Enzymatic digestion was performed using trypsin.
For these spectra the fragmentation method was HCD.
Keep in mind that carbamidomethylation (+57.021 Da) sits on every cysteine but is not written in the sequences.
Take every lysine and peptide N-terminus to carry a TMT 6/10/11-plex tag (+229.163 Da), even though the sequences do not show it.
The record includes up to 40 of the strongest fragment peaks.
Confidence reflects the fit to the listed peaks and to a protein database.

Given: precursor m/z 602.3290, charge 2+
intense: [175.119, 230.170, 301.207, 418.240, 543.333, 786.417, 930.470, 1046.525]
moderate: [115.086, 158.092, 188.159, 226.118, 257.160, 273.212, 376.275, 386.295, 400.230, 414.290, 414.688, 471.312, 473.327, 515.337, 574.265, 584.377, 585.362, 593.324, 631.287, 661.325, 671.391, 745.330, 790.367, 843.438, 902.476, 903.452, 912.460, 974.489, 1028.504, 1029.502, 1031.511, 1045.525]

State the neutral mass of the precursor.
1202.643 Da; that is (m/z − 1.00728) times 2.

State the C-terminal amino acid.
R = arginine.

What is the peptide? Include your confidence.
ALEQN[Deamidated]GSVR (0.99)

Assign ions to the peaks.
m/z 158.092: y1-NH3
m/z 175.119: y1
m/z 230.170: tag ion
m/z 257.160: y2-NH3
m/z 273.212: a1
m/z 301.207: b1
m/z 386.295: a2
m/z 400.230: y4-H2O
m/z 414.290: b2
m/z 418.240: y4
m/z 515.337: a3
m/z 543.333: b3
m/z 593.324: parent-H2O^2
m/z 661.325: y6
m/z 671.391: b4
m/z 786.417: b5
m/z 790.367: y7
m/z 843.438: b6
m/z 902.476: a7
m/z 903.452: y8
m/z 912.460: b7-H2O
m/z 930.470: b7